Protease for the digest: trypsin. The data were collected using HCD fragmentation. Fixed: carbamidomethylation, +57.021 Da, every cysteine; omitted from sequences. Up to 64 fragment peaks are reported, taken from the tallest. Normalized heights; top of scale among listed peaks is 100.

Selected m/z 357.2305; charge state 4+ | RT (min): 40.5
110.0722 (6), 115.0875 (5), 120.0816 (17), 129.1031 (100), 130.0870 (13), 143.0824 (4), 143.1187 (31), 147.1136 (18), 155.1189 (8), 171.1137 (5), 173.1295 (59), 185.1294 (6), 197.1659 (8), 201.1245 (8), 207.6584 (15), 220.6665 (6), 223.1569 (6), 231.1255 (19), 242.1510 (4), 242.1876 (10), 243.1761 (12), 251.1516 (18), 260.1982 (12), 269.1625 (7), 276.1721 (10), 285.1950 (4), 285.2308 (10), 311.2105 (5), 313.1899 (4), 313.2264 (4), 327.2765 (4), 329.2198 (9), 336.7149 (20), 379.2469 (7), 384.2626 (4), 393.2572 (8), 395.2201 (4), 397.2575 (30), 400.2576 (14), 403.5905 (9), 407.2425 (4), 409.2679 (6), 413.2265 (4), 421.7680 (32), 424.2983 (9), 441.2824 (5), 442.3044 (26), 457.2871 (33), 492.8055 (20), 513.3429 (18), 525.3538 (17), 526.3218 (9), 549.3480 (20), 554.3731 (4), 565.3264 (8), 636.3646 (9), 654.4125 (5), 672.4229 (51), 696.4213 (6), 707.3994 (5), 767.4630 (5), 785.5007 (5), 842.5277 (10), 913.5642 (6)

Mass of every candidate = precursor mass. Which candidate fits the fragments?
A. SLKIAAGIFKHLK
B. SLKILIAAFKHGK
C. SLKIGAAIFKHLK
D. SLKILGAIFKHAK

Best fit: A
Matched fragment ions of the b and y series: 19 for A, 7 for B, 14 for C and 9 for D.

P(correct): 99%
What each peak is: y1-H2O = 129.1031 | a2 = 173.1295 | y5 = 672.4229 | y8++ = 457.2871 | y7++ = 421.7680 | internal GI-CO = 143.1187 | y3 = 397.2575 | b4 = 442.3044 | y9++ = 492.8055 | y5++ = 336.7149 | y10++ = 549.3480 | internal HL = 251.1516 | y1 = 147.1136 | b5 = 513.3429 | imm F = 120.0816 | y4 = 525.3538 | y1-NH3 = 130.0870 | y2 = 260.1982 | y7 = 842.5277 | internal FK = 276.1721 | y2-H2O = 242.1876 | b4-H2O = 424.2983 | b3 = 329.2198 | b2 = 201.1245 | y6++ = 393.2572 | y3-H2O = 379.2469 | internal IA = 185.1294 | y8 = 913.5642 | imm H = 110.0722 | internal HL-CO = 223.1569 | y11+++ = 409.2679 | internal AA-CO = 115.0875 | internal GI = 171.1137 | b3-H2O = 311.2105 | y6 = 785.5007 | internal KIA = 313.2264 | internal IAAG = 313.1899 | internal AGI = 242.1510 | internal AA = 143.0824 | internal KIAA = 384.2626